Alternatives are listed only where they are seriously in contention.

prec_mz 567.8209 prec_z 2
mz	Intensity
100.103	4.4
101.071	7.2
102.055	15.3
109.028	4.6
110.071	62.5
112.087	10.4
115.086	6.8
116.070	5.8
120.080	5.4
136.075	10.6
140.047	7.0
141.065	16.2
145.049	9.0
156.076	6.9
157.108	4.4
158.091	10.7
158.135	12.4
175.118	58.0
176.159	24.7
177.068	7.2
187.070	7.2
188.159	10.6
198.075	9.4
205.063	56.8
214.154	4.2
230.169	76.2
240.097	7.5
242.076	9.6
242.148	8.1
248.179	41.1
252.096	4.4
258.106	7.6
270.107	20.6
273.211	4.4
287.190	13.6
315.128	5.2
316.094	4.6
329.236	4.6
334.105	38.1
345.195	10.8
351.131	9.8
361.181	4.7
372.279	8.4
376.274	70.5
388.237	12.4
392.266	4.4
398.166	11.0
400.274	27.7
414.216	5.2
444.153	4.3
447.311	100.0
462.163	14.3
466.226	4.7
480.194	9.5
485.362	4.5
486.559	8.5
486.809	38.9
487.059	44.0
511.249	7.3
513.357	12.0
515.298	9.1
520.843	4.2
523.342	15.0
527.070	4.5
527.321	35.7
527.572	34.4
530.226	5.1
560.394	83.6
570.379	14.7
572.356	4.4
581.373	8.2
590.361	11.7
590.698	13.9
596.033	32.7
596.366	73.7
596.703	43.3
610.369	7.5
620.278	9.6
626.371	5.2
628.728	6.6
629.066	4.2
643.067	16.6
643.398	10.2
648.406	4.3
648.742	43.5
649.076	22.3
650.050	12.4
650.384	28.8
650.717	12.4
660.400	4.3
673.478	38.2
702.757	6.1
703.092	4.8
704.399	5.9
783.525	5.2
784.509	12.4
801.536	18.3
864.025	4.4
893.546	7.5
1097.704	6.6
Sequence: M[Oxidation]GEQLLAK[TMT6plex]
Estimated probability: 99%
Monoisotopic mass: 1133.6317 Da
Share of listed intensity explained: 35%
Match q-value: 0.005
From protein: Spectrin beta chain (NEMVEDRAFT_v1g165235, A7S1C0)
Location: 1953-1960
Measured neutral mass: 1133.627 Da
Order not shown by the fragments: M1-G2
Peak identities: 101.071: Imm-Q, 102.055: Imm-E, 141.065: b2-CH4SO, 177.068: a2, 205.063: b2, 230.169: intact tag, 270.107: b3-CH4SO, 315.128: int GEQ, 316.094: b3-H2O, 334.105: b3, 376.274: y1, 398.166: b4-CH4SO, 444.153: b4-H2O, 447.311: y2, 462.163: b4, 511.249: b5-CH4SO, 560.394: y3, 673.478: y4, 784.509: y5-NH3, 801.536: y5

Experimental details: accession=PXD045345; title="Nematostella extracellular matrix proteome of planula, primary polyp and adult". The sample was sourced from Nematostella vectensis. Experimental condition: material: decellularized mesoglea (extracellular matrix). The peptides come from proteins digested with trypsin. The data come from Q Exactive.